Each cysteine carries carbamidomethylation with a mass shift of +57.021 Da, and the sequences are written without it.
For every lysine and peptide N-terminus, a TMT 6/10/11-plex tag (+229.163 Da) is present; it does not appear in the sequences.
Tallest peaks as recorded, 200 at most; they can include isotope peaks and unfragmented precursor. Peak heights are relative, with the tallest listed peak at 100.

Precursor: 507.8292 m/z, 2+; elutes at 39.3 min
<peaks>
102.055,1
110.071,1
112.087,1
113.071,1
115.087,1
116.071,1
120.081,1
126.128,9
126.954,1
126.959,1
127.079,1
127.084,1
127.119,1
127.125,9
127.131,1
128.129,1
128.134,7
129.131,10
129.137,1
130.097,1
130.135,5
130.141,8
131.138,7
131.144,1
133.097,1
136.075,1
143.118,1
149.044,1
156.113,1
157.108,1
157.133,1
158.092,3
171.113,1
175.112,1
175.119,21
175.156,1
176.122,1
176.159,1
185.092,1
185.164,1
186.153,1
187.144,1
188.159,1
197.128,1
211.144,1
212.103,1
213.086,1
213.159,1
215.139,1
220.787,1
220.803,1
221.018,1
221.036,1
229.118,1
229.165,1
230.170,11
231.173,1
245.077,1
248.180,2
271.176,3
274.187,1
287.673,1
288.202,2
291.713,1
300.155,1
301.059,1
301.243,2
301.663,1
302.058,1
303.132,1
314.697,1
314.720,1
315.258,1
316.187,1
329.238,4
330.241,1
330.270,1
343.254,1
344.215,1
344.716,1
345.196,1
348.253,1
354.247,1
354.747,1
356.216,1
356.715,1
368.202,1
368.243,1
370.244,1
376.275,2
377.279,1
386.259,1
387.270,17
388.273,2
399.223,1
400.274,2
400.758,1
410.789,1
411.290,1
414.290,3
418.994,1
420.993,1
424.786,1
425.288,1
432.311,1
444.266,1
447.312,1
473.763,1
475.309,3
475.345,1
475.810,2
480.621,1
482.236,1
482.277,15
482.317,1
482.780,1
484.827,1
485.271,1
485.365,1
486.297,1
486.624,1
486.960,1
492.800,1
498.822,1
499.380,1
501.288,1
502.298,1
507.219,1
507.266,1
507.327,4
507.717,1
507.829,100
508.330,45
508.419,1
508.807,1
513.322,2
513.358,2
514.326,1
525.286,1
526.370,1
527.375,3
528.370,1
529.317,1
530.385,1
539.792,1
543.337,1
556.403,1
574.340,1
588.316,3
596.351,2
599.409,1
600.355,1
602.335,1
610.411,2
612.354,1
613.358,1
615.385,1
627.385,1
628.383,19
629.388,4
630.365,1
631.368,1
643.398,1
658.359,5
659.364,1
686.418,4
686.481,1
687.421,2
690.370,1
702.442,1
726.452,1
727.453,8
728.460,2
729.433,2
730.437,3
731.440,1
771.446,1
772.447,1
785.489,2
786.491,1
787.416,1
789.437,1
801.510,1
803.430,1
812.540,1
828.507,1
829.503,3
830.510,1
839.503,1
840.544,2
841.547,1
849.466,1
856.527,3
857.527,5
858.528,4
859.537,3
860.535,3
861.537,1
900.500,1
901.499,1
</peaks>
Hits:
1. VALDVLR, near certain
Mass error: +0.2 ppm; Explained intensity: 69%; Bond coverage: 6 of 6; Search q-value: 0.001; Measured neutral mass: 1013.644 Da; Order taken from the database: none
Fragment matches: 112.087 -> immonium R-17; 126.128 -> tag reporter; 127.119 -> tag reporter; 127.125 -> tag reporter; 127.131 -> tag reporter; 128.129 -> tag reporter; 128.134 -> tag reporter; 129.131 -> tag reporter; 129.137 -> tag reporter; 130.135 -> tag reporter; 130.141 -> tag reporter; 131.138 -> tag reporter; 131.144 -> tag reporter; 157.108 -> y1-18; 158.092 -> y1-17; 175.119 -> y1; 176.122 -> y1 13C; 185.164 -> internal-VL-28; 213.159 -> internal-VL; 229.118 -> internal-LD; 230.170 -> intact tag; 231.173 -> intact tag 13C; 271.176 -> y2-17; 288.202 -> y2; 300.155 -> internal-ALD; 301.243 -> a1; 329.238 -> b1; 330.241 -> b1 13C; 370.244 -> y3-17; 387.270 -> y3; 388.273 -> y3 13C; 399.223 -> internal-ALDV; 400.274 -> b2; 485.271 -> y4-17; 485.365 -> a3; 498.822 -> precursor-18^2+; 502.298 -> y4; 507.829 -> precursor^2+; 508.330 -> precursor^2+ 13C; 513.358 -> b3; 615.385 -> y5; 628.383 -> b4; 629.388 -> b4 13C; 686.418 -> y6; 687.421 -> y6 13C; 727.453 -> b5; 728.460 -> b5 13C; 812.540 -> a6; 840.544 -> b6; 841.547 -> b6 13C

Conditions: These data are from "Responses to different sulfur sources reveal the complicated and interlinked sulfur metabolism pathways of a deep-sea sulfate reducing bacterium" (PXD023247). The sample comes from Oceanidesulfovibrio marinus. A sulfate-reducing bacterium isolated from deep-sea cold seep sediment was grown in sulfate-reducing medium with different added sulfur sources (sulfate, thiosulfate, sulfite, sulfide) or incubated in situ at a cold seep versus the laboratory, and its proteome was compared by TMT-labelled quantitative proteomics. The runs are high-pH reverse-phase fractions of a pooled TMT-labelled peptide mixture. Proteins were subjected to digestion with trypsin. Fragmentation by HCD; spectra measured on Q Exactive Plus.